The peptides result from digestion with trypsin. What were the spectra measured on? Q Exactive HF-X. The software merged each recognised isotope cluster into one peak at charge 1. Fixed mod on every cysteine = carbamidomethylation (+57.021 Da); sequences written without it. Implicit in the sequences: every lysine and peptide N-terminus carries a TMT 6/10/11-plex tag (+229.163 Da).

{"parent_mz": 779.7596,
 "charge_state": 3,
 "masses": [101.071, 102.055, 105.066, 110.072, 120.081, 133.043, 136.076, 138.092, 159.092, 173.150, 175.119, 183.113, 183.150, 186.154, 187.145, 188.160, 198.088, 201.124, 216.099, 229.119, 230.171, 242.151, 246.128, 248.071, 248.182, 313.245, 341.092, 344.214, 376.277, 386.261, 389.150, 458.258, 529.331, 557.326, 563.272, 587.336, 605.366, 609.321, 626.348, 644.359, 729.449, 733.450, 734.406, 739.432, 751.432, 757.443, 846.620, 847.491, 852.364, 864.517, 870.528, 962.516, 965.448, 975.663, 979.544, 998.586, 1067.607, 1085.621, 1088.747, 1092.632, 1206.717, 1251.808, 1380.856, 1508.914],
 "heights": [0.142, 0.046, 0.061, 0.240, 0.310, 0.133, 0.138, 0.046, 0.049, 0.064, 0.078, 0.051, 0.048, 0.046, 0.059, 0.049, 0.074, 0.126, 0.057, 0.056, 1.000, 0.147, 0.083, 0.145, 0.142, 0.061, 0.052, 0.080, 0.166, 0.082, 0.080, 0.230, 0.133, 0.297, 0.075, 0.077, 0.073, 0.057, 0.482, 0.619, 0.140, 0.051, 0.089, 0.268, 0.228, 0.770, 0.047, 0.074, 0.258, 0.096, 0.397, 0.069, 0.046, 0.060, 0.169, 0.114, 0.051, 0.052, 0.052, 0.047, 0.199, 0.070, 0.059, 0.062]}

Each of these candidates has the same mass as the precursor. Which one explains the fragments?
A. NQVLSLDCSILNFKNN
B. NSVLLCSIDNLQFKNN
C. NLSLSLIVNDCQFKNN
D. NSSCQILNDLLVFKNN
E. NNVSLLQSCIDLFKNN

E
Matched b and y ions by option: 2 for A, 2 for B, 2 for C, 2 for D and 12 for E.

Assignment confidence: near certain
Fragment matches: 751.432 = y_4, 864.517 = y_5, 979.544 = y_6, 1092.632 = y_7, 344.214 = b_1, 458.258 = b_2, 557.326 = b_3, 644.359 = b_4, 757.443 = b_5, 870.528 = b_6, 998.586 = b_7, 1085.621 = b_8, 587.336 = y_3-NH3, 734.406 = y_4-NH3, 847.491 = y_5-NH3, 962.516 = y_6-NH3, 626.348 = b_4-H2O, 739.432 = b_5-H2O, 1067.607 = b_8-H2O, 529.331 = a_3, 729.449 = a_5, 183.113 = internal SL-H2O, 198.088 = internal QS-H2O, 201.124 = internal SL, 216.099 = internal QS, 229.119 = internal ID, 242.151 = internal LQ, 248.071 = internal SC, 389.150 = internal CID, 733.450 = internal DLFK, 101.071 = Q immonium, 120.081 = F immonium, 133.043 = C(cam) immonium, 230.171 = cleaved tag